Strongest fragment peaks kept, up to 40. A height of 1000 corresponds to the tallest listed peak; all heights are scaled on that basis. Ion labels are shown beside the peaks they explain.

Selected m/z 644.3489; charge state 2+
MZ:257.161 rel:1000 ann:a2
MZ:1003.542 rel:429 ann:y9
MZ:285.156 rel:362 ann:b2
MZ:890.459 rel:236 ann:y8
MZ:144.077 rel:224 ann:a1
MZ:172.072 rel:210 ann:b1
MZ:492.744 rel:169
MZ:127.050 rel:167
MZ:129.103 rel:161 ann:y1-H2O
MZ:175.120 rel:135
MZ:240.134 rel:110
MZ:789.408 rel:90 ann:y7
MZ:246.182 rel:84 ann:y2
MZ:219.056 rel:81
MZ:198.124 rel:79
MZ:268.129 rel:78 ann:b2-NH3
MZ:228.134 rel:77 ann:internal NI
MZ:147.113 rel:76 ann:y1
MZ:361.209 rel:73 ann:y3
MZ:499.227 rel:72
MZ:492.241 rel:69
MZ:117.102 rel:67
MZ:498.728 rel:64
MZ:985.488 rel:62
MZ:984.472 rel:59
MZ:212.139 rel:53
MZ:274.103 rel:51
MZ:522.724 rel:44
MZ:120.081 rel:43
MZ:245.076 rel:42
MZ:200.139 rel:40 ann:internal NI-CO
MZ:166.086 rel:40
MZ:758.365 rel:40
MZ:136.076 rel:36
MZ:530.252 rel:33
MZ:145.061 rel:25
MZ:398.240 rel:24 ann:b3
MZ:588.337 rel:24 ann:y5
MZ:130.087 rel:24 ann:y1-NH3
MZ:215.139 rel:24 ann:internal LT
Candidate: [Carbamidomethyl]-NILTSNNIDVK
P(correct): 0.85
PTMs: carbamidomethylation on the N-terminus
Elemental formula: C54H94N16O20
Calculated monoisotopic mass: 1286.6830 Da
Share of listed intensity explained: 68%
Bond coverage: 8 of 10
Protein match: Apolipoprotein D (APOD, P05090)
Location: 165-175
Taxon: Homo sapiens

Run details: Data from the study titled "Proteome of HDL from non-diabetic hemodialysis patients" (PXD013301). Biological source: Homo sapiens. Recorded for this sample: material: HDL from plasma; clinical group: healthy control (potential kidney donor). Digestion was done with trypsin. Mass spectrometer: Q Exactive.